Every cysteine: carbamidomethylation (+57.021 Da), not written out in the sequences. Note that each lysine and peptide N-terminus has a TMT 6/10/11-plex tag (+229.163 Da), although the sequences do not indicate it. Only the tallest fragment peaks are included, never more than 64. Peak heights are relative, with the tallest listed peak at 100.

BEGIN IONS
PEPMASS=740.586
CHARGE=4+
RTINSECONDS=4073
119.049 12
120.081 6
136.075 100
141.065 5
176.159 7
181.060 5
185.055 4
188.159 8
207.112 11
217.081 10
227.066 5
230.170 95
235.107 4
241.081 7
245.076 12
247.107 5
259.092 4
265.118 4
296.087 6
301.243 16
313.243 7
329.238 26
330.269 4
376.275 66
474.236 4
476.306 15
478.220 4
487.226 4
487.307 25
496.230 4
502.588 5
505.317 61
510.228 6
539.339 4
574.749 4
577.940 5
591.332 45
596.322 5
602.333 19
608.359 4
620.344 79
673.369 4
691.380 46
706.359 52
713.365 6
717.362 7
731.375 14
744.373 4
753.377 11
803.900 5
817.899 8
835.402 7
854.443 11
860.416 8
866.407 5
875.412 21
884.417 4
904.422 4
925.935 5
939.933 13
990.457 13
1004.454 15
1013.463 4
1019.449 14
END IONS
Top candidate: VFDDES(ph)DEKEDEEYADEK 99%
Modified residues: phosphorylation on S6 | Cleavages seen: 10 of 17 | Protein: 17S U2 SnRNP complex component HTATSF1 (HTATSF1, O43719) | Position in protein: 637-654 | Precursor neutral mass: 2958.315 Da
Fragment ions:
120.081,imm F
136.075,imm Y
207.112,int(YA-CO)
217.081,int(DE-CO)
227.066,int(DE-H2O)
230.170,whole tag
235.107,int(YA)
241.081,int(EE-H2O)
245.076,int(DE)
259.092,int(EE)
301.243,a1
329.238,b1
376.275,y1
476.306,b2
487.307,y2-H2O
505.317,y2
591.332,b3
602.333,y3-H2O
620.344,y3
673.369,y4-H2O
691.380,y4
706.359,b4
731.375,int(DEKE)
753.377,b9-H3PO4(2+)
817.899,b10-H3PO4(2+)
835.402,b5
854.443,y5
875.412,b11-H3PO4(2+)
904.422,b6-H3PO4
939.933,b12-H3PO4(2+)
1004.454,b13-H3PO4(2+)
1019.449,b7-H3PO4

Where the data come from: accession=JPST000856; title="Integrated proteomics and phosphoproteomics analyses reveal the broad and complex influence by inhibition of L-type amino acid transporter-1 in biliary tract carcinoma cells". The biological source of the sample is Homo sapiens. Recorded for this sample: strain: KKU-100; material: biliary tract cancer cells; extract: IMAC phosphopeptide enrichment. Cleavage enzyme: trypsin. Instrument: Q Exactive.